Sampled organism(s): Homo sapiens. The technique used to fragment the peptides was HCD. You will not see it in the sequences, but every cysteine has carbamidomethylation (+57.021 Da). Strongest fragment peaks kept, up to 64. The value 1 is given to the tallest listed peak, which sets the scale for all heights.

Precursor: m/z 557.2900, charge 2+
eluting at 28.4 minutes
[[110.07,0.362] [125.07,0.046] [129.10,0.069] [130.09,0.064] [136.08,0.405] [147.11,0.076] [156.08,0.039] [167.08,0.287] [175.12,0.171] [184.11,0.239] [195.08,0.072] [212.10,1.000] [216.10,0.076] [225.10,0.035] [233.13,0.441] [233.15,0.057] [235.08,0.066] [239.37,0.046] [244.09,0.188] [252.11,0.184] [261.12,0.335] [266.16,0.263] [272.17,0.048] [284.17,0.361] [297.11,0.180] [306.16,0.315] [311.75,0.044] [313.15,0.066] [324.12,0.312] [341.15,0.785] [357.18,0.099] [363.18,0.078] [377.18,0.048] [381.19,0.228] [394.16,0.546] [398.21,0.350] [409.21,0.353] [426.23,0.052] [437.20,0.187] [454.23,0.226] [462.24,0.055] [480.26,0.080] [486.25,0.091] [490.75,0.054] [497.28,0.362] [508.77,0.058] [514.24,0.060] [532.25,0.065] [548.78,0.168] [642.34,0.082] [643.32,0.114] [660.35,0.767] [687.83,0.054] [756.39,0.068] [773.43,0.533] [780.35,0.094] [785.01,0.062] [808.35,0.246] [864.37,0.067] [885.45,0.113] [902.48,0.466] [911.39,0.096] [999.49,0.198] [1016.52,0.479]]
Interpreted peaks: 147.11 y1 +K, 284.17 y2 +H, 398.21 y3 +N, 497.28 y4 +V, 660.35 y5 +Y, 773.43 y6 +L, 902.48 y7 +E, 1016.52 y8 +N, 508.77 y8^2+, 212.10 b2 +PN, 341.15 b3 +E, 454.23 b4 +L, 129.10 y1-H2O, 130.09 y1-NH3, 266.16 y2-H2O, 381.19 y3-NH3, 480.26 y4-NH3, 643.32 y5-NH3, 885.45 y7-NH3, 999.49 y8-NH3, 195.08 b2-NH3, 324.12 b3-NH3, 437.20 b4-NH3, 184.11 a2, 313.15 a3, 426.23 a4, 548.78 precursor-NH3^2+, 216.10 internal-NE-CO, 244.09 internal-NE, 252.11 internal-NH, 357.18 internal-NEL, 377.18 internal-YVN, 514.24 internal-YVNH, 110.07 Imm-H, 136.08 Imm-Y
Proposed peptide: PNELYVNHK
Posterior probability: 99%
Modified residues: none; Chemical formula: C50H76N14O15; Monoisotopic mass: 1112.5615 Da; Precursor mass error: +3.6 ppm; Matched intensity: 69%; Backbone bonds with an ion: 8 of 8; Protein's organism: Homo sapiens; Neutral mass: 1112.565 Da; Residues the ladder does not order: none